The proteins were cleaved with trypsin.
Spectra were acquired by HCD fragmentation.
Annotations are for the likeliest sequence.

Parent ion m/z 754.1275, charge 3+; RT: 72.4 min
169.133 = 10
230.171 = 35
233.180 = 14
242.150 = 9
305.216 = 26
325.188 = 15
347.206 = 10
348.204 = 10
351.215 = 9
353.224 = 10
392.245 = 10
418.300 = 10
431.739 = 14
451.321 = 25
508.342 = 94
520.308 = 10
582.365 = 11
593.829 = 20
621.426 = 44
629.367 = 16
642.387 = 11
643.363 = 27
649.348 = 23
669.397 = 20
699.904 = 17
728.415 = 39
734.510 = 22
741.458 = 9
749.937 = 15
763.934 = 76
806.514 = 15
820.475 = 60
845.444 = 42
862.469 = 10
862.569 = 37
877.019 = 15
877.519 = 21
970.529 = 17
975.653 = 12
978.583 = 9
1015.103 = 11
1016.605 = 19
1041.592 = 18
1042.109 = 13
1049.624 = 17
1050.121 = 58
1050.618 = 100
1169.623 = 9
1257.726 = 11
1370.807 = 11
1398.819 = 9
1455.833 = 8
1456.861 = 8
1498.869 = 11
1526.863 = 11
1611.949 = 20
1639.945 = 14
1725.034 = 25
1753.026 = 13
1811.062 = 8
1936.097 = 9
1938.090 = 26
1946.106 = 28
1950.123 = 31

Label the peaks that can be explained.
{"451.321": "y1", "508.342": "y2", "621.426": "y3", "734.510": "y4", "862.569": "y6", "975.653": "y7", "806.514": "y13 2+", "392.245": "b1", "520.308": "b2", "649.348": "b3", "862.469": "b5", "431.739": "b5 2+", "593.829": "b8 2+", "643.363": "b9 2+", "699.904": "b10 2+", "1455.833": "b11", "728.415": "b11 2+", "1526.863": "b12", "763.934": "b12 2+", "1639.945": "b13", "820.475": "b13 2+", "1753.026": "b14", "877.019": "b14 2+", "845.444": "b5-NH3", "1169.623": "b8-NH3", "1498.869": "a12", "1611.949": "a13", "1725.034": "a14", "242.150": "int(IGA)", "325.188": "int(PVQ)", "305.216": "tag ion", "877.519": "b14 2+ M+1"}

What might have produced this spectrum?
[+304.2071]-SQEGRPVQVIGALIGK[+304.2071] [high]

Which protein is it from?
COP9 signalosome complex subunit 6 (COPS6, Q7L5N1), residues 60 to 75.